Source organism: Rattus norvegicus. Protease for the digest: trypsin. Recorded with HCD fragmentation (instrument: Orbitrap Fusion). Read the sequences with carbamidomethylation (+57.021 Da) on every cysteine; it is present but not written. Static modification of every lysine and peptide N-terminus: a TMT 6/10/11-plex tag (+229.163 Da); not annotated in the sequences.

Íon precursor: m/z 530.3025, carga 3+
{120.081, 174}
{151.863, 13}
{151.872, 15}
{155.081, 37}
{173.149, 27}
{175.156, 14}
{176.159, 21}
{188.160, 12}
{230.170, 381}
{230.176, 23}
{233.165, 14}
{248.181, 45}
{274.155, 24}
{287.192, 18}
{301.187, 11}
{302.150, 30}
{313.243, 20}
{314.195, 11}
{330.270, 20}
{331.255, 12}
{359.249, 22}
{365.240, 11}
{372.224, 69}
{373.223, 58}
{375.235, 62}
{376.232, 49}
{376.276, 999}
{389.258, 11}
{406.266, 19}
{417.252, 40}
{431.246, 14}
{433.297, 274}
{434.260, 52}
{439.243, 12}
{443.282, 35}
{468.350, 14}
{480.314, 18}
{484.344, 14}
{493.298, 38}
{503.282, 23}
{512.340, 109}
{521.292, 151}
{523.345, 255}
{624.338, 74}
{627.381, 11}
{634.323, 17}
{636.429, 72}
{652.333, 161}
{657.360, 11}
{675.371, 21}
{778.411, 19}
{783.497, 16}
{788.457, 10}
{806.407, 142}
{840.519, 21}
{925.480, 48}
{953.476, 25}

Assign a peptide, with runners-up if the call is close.
GFSMPGFLFK
Assignment confidence: high, 99%

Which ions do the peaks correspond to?
y_1 376.276, y_2 523.345, y_3 636.429, y_4 783.497, y_5 840.519, b_1 287.192, b_2 434.260, b_3 521.292, b_4 652.333, b_6 806.407, b_7 953.476, y_1-NH3 359.249, b_3-H2O 503.282, b_4-H2O 634.323, a_2 406.266, a_3 493.298, a_4 624.338, a_6 778.411, a_7 925.480, internal PG 155.081, internal PGF 302.150, immonium F 120.081, whole tag 230.170

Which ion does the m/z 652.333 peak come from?
The ion b_4 gives the peak at m/z 652.333; it corresponds to the first 4 residues (GFSM), charge 1+.

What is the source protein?
Triple functional domain protein (Trio, F1M0Z1), residues 2207 to 2216.

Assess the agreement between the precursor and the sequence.
Using the theoretical m/z of 530.3036, one obtains an error of -2.0 ppm.